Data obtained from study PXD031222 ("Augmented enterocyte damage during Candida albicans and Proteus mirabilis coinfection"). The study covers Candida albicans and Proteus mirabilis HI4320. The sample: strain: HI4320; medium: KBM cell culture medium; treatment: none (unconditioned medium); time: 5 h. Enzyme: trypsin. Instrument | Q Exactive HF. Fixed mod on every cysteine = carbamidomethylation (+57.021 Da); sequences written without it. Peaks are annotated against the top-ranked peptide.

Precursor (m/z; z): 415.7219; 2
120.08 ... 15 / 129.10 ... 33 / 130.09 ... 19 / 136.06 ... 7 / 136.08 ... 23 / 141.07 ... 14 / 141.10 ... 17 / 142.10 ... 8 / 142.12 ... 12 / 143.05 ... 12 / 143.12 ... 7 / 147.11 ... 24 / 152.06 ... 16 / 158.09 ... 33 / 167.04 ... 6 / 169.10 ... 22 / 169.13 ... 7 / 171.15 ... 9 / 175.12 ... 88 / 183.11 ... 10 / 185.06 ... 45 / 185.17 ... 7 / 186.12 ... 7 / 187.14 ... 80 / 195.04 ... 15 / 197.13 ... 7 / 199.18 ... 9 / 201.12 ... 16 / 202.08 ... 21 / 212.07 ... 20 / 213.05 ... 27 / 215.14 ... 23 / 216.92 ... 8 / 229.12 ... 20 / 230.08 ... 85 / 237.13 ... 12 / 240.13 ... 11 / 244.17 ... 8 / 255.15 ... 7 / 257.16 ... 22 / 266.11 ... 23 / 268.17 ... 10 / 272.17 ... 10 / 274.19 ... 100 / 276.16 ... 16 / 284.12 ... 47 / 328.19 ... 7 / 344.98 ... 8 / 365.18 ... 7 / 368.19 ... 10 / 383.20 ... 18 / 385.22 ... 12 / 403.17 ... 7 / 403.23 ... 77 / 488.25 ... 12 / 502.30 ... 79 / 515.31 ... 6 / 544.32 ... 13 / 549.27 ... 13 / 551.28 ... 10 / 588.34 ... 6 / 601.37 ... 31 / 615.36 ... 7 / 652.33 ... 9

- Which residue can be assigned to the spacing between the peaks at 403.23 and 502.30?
  A gap of 99.07 fits valine (V), residue mass 99.07.

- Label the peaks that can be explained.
  175.12: y1
274.19: y2
403.23: y3
502.30: y4
601.37: y5
230.08: b2
158.09: y1-NH3
257.16: y2-NH3
385.22: y3-H2O
212.07: b2-H2O
213.05: b2-NH3
202.08: a2
201.12: internal VE-CO
229.12: internal VE
328.19: internal VVE

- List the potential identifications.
    DNVVEVR	99%

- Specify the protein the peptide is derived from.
  Multidrug efflux protein (acrA, B4EU70, Proteus mirabilis), residues 329 to 335.

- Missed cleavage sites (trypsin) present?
  None.